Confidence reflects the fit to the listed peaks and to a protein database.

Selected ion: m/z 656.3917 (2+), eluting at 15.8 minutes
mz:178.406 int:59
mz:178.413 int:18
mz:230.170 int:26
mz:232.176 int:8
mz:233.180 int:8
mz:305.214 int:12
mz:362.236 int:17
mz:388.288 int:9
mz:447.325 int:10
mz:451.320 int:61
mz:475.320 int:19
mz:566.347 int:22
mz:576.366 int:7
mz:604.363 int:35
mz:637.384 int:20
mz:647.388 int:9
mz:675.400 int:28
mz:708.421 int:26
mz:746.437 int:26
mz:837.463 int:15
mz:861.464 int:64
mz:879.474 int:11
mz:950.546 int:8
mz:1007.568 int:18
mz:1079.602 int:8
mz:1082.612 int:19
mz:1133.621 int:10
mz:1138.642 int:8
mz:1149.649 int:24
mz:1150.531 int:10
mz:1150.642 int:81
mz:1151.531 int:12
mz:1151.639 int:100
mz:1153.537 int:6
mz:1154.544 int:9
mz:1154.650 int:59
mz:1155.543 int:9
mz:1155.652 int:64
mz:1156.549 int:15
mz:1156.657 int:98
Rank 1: (tmtpro)-GLEAADK(tmtpro)
Reliability: almost certain
Molecular formula: C45[13C]14H100N10[15N]4O18; Matched intensity: 35%; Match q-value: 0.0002; Protein match: 17S U2 SnRNP complex component HTATSF1 (HTATSF1, O43719); Protein positions: 655-661; Observed mass: 1310.769 Da
Annotated peaks: 861.464 = b6, 451.320 = y1, 604.363 = b3, 675.400 = b4, 746.437 = b5, 708.421 = y4, 566.347 = y2, 637.384 = y3, 475.320 = b2, 362.236 = b1, 837.463 = y5, 305.214 = cleaved tag, 447.325 = a2, 647.388 = p-H2O++, 950.546 = y6, 576.366 = a3

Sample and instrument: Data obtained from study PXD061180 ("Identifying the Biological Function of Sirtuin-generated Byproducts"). Sampled organism(s): Homo sapiens. Sample conditions: strain: HCT116; material: cell lysate; extract: soluble fraction after 48-58 °C heat gradient; multiplexed treatments: water control, O-acetyl-ADP-ribose, ADP-ribose, nicotinamide, NAD, AMP (1 mM each). enzyme=trypsin. Note that the data were acquired on Orbitrap Fusion Lumos with HCD fragmentation.